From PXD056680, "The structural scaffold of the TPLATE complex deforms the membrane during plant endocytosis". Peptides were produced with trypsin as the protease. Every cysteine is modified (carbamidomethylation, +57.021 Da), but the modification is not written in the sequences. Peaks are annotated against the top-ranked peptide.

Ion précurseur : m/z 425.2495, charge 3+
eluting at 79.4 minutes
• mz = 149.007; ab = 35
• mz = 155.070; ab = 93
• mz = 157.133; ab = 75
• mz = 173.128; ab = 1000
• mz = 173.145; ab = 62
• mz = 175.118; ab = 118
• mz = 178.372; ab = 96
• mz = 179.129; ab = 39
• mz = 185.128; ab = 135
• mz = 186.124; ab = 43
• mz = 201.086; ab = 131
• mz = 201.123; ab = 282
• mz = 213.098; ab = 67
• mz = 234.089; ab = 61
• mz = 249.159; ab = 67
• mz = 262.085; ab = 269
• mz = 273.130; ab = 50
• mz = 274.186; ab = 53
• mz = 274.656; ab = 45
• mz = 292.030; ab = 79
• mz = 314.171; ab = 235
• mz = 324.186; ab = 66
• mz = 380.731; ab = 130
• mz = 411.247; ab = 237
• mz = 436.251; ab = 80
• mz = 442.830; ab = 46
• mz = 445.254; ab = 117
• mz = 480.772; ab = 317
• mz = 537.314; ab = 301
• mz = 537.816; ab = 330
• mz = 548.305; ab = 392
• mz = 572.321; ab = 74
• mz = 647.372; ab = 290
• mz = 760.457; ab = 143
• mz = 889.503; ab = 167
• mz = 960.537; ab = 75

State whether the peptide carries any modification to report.
None to report.

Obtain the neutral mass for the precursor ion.
1272.727 Da, where the mass equals 3 times (m/z − 1.00728).

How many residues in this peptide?
Length: 11 residues.

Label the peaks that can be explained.
173.13 a2, 548.31 y4, 537.82 y9^2+ iso1, 480.77 y8^2+, 537.31 y9^2+, 647.37 y5, 201.12 b2, 411.25 y3, 314.17 LAE internal, 889.50 y7, 760.46 y6, 185.13 LA internal, 201.09 AE internal, 380.73 y6^2+, 175.12 y1, 445.25 y7^2+, 436.25 y7-H2O^2+, 157.13 LA-CO internal, 960.54 y8, 324.19 y5^2+, 274.19 y2, 274.66 y4^2+

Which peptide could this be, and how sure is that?
SLLAEIVHHVR
Confidence: very high, 99%
Other contenders: nothing close

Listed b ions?
b2.

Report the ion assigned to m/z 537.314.
The peak at m/z 537.314 is y9^2+: the last 9 residues (LAEIVHHVR), charge 2+.

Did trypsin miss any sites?
Missed sites: 0.

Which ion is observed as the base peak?
Peak m/z 173.128 -> a2: the first 2 residues (SL), charge 1+, minus CO.